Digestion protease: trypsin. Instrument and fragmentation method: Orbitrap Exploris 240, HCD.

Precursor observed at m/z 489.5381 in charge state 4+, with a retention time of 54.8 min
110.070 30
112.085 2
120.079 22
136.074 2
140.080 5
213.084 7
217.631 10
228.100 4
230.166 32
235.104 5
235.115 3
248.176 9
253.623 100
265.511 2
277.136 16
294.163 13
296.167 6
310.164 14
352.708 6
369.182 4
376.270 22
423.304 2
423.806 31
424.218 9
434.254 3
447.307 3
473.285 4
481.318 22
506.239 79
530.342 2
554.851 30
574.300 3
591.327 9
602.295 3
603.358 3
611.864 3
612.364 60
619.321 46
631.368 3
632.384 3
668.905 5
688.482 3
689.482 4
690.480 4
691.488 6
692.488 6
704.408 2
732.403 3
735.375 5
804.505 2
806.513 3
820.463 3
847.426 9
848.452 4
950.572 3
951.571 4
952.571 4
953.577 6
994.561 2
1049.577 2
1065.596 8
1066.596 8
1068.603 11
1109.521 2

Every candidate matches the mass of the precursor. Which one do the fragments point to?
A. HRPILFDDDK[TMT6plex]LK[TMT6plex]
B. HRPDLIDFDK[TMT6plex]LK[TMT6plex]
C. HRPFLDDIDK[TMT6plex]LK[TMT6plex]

The answer is HRPDLIDFDK[TMT6plex]LK[TMT6plex], option B. Number of matched b and y ions: 5 for A, 15 for B and 6 for C.

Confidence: 0.99
Peak annotations: 376.270 y1; 423.806 y3²⁺; 481.318 y4²⁺; 554.851 y5²⁺; 612.364 y6²⁺; 668.905 y7²⁺; 294.163 b2; 506.239 b4; 253.623 b4²⁺; 619.321 b5; 310.164 b5²⁺; 732.403 b6; 847.426 b7; 424.218 b7²⁺; 1109.521 b9; 603.358 y6-H2O²⁺; 277.136 b2-NH3; 602.295 b5-NH3; 591.327 a5; 704.408 a6; 213.084 internal PD; 369.182 internal RPD; 473.285 internal DK[TMT6plex]; 735.375 internal DFDK[TMT6plex]; 110.070 Imm-H; 112.085 Imm-R-NH3; 120.079 Imm-F; 230.166 cleaved tag